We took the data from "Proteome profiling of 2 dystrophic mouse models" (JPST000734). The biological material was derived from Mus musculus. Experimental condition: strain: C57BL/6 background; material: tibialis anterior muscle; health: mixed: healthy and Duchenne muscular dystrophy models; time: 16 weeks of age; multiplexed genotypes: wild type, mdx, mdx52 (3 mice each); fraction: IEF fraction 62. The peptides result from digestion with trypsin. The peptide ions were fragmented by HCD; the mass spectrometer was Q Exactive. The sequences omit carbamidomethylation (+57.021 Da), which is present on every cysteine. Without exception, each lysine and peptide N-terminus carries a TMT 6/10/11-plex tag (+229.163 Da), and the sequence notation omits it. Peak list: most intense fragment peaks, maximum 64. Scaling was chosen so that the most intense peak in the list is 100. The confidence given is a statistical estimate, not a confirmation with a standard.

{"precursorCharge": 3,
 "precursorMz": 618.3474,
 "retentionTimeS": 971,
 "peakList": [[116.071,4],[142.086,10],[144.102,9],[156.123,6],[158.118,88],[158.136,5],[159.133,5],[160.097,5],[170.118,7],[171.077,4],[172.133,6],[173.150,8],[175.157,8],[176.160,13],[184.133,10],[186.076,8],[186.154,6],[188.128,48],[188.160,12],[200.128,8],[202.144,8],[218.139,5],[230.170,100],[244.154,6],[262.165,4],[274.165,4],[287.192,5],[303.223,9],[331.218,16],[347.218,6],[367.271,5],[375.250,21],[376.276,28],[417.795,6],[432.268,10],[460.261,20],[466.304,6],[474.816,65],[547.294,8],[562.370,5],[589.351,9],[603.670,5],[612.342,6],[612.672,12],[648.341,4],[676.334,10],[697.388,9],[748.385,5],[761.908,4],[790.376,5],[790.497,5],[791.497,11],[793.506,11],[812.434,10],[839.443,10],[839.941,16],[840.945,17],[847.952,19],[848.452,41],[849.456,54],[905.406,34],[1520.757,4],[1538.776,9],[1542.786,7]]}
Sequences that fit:
  TESENDNTKK (secure)
PTMs: only the fixed ones
Precursor error: +3.1 ppm
Explained intensity: 40%
Bond coverage: 9 of 9
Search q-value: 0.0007
Protein's organism: Mus musculus
Precursor neutral mass: 1852.020 Da
Residues whose order the peaks leave open: none
Marked peaks: [(376.276, "y1+"), (367.271, "y2++"), (417.795, "y3++"), (474.816, "y4++"), (589.351, "y6++"), (697.388, "y8++"), (761.908, "y9++"), (331.218, "b1+"), (460.261, "b2+"), (547.294, "b3+"), (676.334, "b4+"), (790.376, "b5+"), (905.406, "b6+"), (466.304, "y4-NH3++"), (303.223, "a1+"), (432.268, "a2+"), (648.341, "a4+"), (612.342, "prec-H2O+++"), (612.672, "prec-NH3+++"), (230.170, "cleaved tag")]